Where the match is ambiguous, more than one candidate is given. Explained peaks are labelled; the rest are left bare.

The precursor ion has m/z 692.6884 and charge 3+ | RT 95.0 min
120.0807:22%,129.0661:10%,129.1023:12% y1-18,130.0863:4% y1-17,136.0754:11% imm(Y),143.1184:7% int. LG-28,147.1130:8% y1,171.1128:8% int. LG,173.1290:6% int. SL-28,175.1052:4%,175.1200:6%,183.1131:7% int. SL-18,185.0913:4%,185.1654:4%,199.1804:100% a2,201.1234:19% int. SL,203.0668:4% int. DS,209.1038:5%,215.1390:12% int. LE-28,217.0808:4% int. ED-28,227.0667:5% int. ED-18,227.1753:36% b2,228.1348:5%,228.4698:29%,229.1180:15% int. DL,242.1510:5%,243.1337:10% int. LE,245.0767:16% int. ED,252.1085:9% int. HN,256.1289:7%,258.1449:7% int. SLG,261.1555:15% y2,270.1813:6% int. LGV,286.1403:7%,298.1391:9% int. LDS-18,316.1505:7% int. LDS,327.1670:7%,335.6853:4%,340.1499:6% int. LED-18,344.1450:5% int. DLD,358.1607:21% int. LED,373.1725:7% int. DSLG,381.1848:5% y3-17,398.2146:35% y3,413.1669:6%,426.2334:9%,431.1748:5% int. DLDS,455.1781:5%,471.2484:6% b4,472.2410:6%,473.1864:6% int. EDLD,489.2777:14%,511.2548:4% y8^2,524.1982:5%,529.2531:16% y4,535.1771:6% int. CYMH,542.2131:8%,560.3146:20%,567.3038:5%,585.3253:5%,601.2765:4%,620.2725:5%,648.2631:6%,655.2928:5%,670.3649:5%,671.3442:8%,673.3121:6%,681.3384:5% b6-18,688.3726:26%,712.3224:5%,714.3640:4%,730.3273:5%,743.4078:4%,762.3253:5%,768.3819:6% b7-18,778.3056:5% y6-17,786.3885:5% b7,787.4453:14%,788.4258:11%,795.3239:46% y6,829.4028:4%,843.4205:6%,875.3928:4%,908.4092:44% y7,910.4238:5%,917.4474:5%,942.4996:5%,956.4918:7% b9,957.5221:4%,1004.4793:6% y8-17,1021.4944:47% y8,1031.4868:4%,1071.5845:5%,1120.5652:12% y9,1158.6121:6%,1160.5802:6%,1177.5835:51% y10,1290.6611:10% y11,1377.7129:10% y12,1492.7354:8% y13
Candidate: ILEDLDSLGVLICYMHNK
Assignment confidence: 99%
PTMs: none; Formula: C92H150N22O28S2; Monoisotopic mass: 2075.0431 Da; Precursor error: +0.1 ppm; Cleavages seen: 14 of 17; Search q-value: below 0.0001; Protein match: Acyl-coenzyme A thioesterase 9, mitochondrial (ACOT9, Q9Y305); Stretches of unproven order: E3-D4, C13-Y14

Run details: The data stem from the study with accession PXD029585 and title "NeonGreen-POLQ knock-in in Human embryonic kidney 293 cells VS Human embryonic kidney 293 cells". The analysed material came from Homo sapiens. Enzyme: trypsin. Tandem mass spectra were obtained on Orbitrap Exploris 480 by means of HCD fragmentation.